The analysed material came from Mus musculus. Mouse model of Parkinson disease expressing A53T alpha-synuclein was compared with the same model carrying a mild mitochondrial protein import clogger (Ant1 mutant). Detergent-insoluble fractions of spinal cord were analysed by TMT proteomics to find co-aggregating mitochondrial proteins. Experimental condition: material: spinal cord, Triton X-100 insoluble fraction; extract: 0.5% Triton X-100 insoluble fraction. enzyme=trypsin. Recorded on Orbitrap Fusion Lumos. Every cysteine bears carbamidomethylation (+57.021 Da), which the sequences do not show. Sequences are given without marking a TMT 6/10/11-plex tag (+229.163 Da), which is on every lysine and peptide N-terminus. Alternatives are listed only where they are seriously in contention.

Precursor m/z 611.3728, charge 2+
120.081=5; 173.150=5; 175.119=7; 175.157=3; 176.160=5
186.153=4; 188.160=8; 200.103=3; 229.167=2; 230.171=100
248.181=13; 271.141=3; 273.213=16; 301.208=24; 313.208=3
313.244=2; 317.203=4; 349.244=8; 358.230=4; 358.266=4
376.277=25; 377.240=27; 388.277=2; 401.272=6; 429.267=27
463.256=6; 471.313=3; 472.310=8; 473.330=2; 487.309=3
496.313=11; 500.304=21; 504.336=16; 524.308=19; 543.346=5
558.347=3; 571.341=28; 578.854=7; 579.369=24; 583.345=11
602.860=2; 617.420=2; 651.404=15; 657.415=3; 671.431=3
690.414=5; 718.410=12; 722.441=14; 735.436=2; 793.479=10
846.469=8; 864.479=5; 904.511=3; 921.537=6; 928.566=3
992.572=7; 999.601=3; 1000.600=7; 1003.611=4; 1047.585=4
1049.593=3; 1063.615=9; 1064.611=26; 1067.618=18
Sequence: AQAAFQK (prob. 0.99)
Theoretical neutral mass: 1220.7283 Da | Error: +2.2 ppm | Intensity explained: 56% | Backbone bonds with an ion: 6 of 6 | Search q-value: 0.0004 | Neutral mass: 1220.731 Da
Peak identities:
  120.081 imm F
  230.171 cleaved tag
  271.141 int QAA
  273.213 a1
  301.208 b1
  358.266 y1-H2O
  376.277 y1
  401.272 a2
  429.267 b2
  472.310 a3
  487.309 y2-NH3
  500.304 b3
  504.336 y2
  543.346 a4
  571.341 b4
  602.860 parent-NH3(2+)
  651.404 y3
  690.414 a5
  718.410 b5
  722.441 y4
  793.479 y5
  846.469 b6
  904.511 y6-NH3
  921.537 y6